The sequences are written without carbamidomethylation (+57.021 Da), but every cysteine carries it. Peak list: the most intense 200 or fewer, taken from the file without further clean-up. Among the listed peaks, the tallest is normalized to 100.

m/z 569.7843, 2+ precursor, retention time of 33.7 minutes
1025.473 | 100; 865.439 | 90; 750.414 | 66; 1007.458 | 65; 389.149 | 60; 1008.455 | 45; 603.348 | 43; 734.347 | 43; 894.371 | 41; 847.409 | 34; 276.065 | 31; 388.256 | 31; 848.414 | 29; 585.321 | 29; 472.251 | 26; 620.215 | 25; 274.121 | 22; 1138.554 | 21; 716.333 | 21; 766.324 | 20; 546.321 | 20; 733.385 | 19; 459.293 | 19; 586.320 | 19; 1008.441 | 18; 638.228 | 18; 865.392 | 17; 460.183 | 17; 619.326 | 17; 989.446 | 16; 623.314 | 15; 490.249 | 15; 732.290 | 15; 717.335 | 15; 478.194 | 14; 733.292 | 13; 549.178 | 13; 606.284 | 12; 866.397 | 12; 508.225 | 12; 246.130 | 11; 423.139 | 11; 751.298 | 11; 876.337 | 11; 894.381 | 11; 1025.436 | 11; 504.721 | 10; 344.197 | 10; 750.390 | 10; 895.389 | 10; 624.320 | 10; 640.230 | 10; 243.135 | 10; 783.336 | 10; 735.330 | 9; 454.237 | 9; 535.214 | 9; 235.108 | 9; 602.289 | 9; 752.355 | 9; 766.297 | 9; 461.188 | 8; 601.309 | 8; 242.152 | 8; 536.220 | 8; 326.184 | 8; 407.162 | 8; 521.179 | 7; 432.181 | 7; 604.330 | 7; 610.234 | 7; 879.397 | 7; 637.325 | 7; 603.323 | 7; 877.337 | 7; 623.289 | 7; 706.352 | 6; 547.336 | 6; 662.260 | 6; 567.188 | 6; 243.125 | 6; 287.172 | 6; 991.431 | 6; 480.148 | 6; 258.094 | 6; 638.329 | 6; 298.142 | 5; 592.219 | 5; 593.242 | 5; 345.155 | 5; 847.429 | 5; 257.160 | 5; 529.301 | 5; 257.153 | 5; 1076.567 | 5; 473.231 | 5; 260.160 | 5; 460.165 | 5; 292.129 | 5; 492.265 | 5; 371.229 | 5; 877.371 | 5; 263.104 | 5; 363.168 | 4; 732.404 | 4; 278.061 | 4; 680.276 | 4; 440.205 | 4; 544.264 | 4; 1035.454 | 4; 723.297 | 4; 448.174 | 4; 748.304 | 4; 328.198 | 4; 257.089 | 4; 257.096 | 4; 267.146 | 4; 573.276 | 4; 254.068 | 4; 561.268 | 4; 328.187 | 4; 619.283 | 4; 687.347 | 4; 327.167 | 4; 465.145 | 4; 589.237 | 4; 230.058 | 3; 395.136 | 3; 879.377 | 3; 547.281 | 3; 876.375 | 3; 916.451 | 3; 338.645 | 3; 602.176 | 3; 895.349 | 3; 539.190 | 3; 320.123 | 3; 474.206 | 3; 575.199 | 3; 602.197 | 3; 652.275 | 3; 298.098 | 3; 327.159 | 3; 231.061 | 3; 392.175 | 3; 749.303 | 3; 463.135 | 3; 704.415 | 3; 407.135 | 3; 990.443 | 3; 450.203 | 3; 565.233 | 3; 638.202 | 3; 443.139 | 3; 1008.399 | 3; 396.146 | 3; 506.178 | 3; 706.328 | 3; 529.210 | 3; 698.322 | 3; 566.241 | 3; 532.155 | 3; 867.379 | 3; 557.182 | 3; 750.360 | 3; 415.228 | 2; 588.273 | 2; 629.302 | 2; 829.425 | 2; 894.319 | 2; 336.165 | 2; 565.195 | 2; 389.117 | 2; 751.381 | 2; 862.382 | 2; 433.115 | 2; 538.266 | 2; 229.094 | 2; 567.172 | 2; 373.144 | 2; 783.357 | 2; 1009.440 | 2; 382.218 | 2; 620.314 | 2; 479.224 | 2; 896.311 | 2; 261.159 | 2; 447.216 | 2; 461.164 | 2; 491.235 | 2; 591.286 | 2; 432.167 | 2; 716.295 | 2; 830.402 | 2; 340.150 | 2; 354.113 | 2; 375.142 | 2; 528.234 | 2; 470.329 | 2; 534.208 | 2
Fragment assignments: {"260.160": "y2", "388.256": "y3", "459.293": "y4", "546.321": "y5", "603.348": "y6", "750.414": "y7", "865.439": "y8", "1025.473": "y9", "274.121": "b2", "389.149": "b3", "593.242": "b5", "680.276": "b6", "751.298": "b7", "879.397": "b8", "440.205": "b8++", "1007.458": "b9", "242.152": "y2-H2O", "243.135": "y2-NH3", "371.229": "y3-NH3", "529.301": "y5-NH3", "732.404": "y7-H2O", "733.385": "y7-NH3", "847.429": "y8-H2O", "1008.441": "y9-NH3", "504.721": "y9-NH3++", "662.260": "b6-H2O", "862.382": "b8-NH3", "989.446": "b9-H2O", "246.130": "a2", "652.275": "a6", "561.268": "parent-NH3++", "1138.554": "parent", "235.108": "internal-DF-CO", "257.160": "internal-KQ", "263.104": "internal-DF", "276.065": "internal-CD", "287.172": "internal-SAK", "292.129": "internal-FGS", "320.123": "internal-DFG", "328.198": "internal-AKQ", "363.168": "internal-FGSA", "415.228": "internal-SAKQ", "990.443": "b9-H2O iso1", "1008.455": "b9 iso1", "1009.440": "y9-NH3 iso1"}
Candidate sequences: {"ICDFGSAKQL": "99%"}
Theoretical neutral mass: 1137.5488 Da
Mass error: +4.6 ppm
Intensity explained: 43%
Cleavages seen: 9 of 9
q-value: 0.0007
Precursor neutral mass: 1137.554 Da
Peptide ends: one end was not made by the enzyme
Order not shown by the fragments: none

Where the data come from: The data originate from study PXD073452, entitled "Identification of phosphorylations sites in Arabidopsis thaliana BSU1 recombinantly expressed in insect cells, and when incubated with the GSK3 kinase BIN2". The sample comes from Arabidopsis thaliana. The study maps in vitro phosphorylation sites of the Arabidopsis phosphatase BSU1 (Kelch domain, phosphatase domain and full-length protein) expressed in baculovirus-infected insect cells. The proteins were analysed alone (control) or after incubation with the GSK3 kinase BIN2 expressed in E. coli, with ATP and MgCl2. Recombinant proteins run on SDS-PAGE, Coomassie-stained bands excised and digested with trypsin or chymotrypsin; nano-LC C18 reversed-phase separation with data-dependent MS/MS on a timsTOF Pro (PASEF) or Orbitrap Fusion (HCD, ion trap MS2). Digestion: chymotrypsin.